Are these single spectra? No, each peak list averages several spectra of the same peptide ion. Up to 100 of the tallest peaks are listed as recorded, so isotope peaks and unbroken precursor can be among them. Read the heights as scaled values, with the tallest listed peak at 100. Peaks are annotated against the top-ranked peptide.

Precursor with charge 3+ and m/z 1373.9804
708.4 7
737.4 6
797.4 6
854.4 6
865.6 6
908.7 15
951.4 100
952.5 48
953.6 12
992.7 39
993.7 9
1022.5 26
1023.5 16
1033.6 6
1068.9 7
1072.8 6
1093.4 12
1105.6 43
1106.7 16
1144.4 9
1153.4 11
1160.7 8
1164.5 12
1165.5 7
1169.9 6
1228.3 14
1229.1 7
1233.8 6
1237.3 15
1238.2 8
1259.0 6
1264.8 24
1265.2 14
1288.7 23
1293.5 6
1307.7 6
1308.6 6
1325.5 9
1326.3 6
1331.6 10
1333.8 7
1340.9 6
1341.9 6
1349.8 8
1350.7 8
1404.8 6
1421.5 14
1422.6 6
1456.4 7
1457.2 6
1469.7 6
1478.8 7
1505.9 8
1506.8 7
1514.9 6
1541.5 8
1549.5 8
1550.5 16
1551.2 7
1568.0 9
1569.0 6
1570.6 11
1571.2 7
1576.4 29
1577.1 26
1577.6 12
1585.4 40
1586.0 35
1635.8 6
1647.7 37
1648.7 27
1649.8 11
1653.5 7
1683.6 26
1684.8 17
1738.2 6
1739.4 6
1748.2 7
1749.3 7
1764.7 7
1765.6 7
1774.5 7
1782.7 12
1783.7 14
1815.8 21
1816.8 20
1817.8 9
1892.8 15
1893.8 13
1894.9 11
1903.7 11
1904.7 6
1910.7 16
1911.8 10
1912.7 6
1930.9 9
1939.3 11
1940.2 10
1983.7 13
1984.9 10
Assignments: 797.4 y9+, 854.4 y10+, 951.4 y11+, 1022.5 y12+, 1093.4 y13+, 1164.5 y14+, 1293.5 y15+, 1421.5 y16+, 1647.7 y18+, 1815.8 y20+, 992.7 y22++, 1105.6 y24++, 1570.6 y33++, 1683.6 y35++, 1325.5 b12+, 1782.7 b17+, 1910.7 b18+, 1068.9 b20++, 1153.4 b22++, 1237.3 b24++, 1478.8 b28++, 1585.4 b31++, 1903.7 b39++, 1939.3 b40++, 1160.7 y25-H2O++, 1308.6 b12-NH3+, 1764.7 b17-H2O+, 1892.8 b18-H2O+, 1469.7 b28-H2O++, 1144.4 b22-NH3++ or b22-H2O++, 952.5 y11+ 13C, 1023.5 y12+ 13C, 1165.5 y14+ 13C, 1326.3 b12+ 13C, 1422.6 y16+ 13C, 1648.7 y18+ 13C, 1783.7 b17+ 13C, 1816.8 y20+ 13C, 1911.8 b18+ 13C
Candidate: EEAPKAEPEKSEGAAEEQPEPAPAPEQEAAAPGPAAGGEAPK (confidence 99%)
Modifications: none | Formula: C175H271N47O68 | Share of listed intensity explained: 53% | Bonds covered: 18 of 41 | From protein: Brain acid soluble protein 1 (Basp1, Q05175) | Location: 81-122

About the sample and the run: The sample comes from Rattus norvegicus. The experiment used CID for fragmentation. Fragment masses are of low resolution, good to about 0.5 m/z.